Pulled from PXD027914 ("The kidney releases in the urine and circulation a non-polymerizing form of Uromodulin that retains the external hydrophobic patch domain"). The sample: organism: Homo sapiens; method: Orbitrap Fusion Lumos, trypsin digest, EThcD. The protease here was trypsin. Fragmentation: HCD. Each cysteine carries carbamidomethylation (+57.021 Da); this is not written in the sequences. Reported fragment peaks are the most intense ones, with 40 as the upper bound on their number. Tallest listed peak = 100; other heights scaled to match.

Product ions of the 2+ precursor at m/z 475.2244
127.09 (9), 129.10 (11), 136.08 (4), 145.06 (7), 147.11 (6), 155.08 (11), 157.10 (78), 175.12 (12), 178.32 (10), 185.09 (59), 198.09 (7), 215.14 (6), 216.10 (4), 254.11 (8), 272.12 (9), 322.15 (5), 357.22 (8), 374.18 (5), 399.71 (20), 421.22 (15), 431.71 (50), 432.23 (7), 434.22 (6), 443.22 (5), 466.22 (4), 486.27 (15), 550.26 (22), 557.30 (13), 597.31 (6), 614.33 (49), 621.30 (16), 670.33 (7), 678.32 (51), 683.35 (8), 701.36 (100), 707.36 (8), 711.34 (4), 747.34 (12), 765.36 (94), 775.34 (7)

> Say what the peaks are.
701.36 is y7-CH4SO; 765.36 is y7; 157.10 is a2; 185.09 is b2; 678.32 is y6; 431.71 is y8^2; 614.33 is y6-CH4SO; 550.26 is y4; 399.71 is y8-CH4SO^2; 621.30 is y5; 486.27 is y4-CH4SO; 421.22 is y3; 557.30 is y5-CH4SO; 175.12 is y1; 747.34 is y7-H2O; 272.12 is b3; 357.22 is y3-CH4SO; 254.11 is b3-H2O; 198.09 is int. SGA-H2O; 145.06 is int. SG; 322.15 is y2; 374.18 is y7-H2O^2; 443.22 is prec-CH4SO^2; 216.10 is int. SGA; 466.22 is prec-H2O^2

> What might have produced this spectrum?
SPSGAEVM(ox)R (99%)

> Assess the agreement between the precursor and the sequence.
Compared with the calculated m/z (475.2240), the error amounts to +0.8 ppm.